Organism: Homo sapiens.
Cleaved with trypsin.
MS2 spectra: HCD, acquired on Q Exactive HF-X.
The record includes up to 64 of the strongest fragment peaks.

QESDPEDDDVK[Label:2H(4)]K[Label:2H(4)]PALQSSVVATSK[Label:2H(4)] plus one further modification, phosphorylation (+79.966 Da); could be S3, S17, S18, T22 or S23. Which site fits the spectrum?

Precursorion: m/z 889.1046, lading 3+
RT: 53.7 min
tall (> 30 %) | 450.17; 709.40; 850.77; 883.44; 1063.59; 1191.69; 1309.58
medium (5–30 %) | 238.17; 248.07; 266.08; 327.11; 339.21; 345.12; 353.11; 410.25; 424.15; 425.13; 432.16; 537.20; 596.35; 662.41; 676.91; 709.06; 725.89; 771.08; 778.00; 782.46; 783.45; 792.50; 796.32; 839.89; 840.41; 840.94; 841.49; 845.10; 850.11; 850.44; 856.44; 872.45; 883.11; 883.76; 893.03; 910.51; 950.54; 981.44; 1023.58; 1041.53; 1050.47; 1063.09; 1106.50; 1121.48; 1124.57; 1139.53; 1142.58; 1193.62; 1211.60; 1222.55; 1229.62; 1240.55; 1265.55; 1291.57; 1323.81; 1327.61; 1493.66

Evidence: y13^2 at 662.41, y20^2 at 1063.59 and y12 at 1191.69. Fits S3. Does not fit S17. What is seen for y13^2 at 662.41, y20^2 at 1063.59 and y12 at 1191.69 fits S3 and does not fit S18. The observation of y13^2 at 662.41, y20^2 at 1063.59 and y12 at 1191.69 is consistent with S3 and inconsistent with T22. The modification is located at S3, i.e. QES[Phospho]DPEDDDVK[Label:2H(4)]K[Label:2H(4)]PALQSSVVATSK[Label:2H(4)].

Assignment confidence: secure
What each peak is:
y2	238.17
y3	339.21
y4	410.25
y8	782.46
y9	910.51
y12	1191.69
y12^2	596.35
y13	1323.81
y13^2	662.41
y15^2	778.00
y17^2	893.03
y18^2	950.54
y20^2	1063.59
prec-H3PO4^3	856.44
prec-H2O^3	883.11
prec-NH3^3	883.44